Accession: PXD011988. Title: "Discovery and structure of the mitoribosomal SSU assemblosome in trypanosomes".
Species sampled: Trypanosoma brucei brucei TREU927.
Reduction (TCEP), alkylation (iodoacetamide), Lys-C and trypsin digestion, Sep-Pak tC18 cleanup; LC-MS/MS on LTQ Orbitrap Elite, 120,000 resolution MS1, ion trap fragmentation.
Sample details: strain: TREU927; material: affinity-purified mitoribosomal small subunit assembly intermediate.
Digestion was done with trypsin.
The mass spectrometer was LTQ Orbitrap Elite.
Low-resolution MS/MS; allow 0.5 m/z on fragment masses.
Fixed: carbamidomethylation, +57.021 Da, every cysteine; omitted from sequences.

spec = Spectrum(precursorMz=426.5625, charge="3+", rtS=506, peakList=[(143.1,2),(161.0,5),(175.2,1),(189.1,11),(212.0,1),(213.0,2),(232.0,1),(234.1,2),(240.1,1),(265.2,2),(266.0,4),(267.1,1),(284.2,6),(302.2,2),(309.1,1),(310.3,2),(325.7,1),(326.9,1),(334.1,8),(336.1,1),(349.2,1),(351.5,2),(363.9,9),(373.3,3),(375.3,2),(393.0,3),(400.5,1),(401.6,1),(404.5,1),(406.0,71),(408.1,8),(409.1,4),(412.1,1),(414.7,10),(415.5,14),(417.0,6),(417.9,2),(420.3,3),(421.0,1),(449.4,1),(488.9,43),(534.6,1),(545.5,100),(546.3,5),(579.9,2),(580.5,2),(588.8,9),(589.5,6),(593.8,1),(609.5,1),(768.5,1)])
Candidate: TSLFYHPTRR, 0.99
Molecular formula: C58H88N18O15 | Precursor mass error: -1.6 ppm | Explained intensity: 57% | Cleavages seen: 5 of 9 | Protein match: ATP-dependent RNA helicase (Tb10.6k15.3650, Q38AQ5) | Position in protein: 506-515 | Taxon: Trypanosoma brucei
Labelled peaks:
mz,ion
265.2,y4^2
415.5,y6^2
488.9,y7^2
545.5,y8^2
363.9,y8^3
588.8,y9^2
393.0,y9^3
189.1,b2
579.9,y9-H2O^2
284.2,b3-H2O
414.7,b7-H2O^2
161.0,a2